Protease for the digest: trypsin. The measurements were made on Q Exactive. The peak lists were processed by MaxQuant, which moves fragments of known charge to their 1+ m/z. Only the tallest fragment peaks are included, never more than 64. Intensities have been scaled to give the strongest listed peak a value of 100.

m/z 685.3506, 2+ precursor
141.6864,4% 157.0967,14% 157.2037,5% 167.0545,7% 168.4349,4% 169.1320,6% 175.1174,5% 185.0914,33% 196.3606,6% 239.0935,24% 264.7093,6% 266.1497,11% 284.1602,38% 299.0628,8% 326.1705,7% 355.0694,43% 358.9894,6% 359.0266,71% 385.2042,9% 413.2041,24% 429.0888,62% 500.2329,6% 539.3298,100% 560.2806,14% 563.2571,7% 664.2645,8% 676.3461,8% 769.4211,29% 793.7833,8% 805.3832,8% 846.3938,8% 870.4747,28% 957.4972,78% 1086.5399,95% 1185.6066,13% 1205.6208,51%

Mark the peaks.
175.1174 [y1 +R], 539.3298 [y5], 769.4211 [y7 +TE], 870.4747 [y8 +T], 957.4972 [y9 +S], 1086.5399 [y10 +E], 1185.6066 [y11 +V], 185.0914 [b2 +SP], 284.1602 [b3 +V], 413.2041 [b4 +E], 500.2329 [b5 +S], 326.1705 [y6-NH3++], 266.1497 [b3-H2O], 157.0967 [a2], 385.2042 [a4], 676.3461 [p-H2O++]

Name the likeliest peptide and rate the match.
SPVESTTEPPAVR
Confidence: secure
Other candidates: nothing close

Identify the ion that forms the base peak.
mz=539.3298; ion=y5; description=the last 5 residues (PPAVR), charge 1+

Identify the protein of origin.
Protein transport protein Sec24C (SEC24C, P53992), residues 957 to 969.

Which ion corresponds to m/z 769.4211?
Peak m/z 769.4211 -> y7: the last 7 residues (TEPPAVR), charge 1+.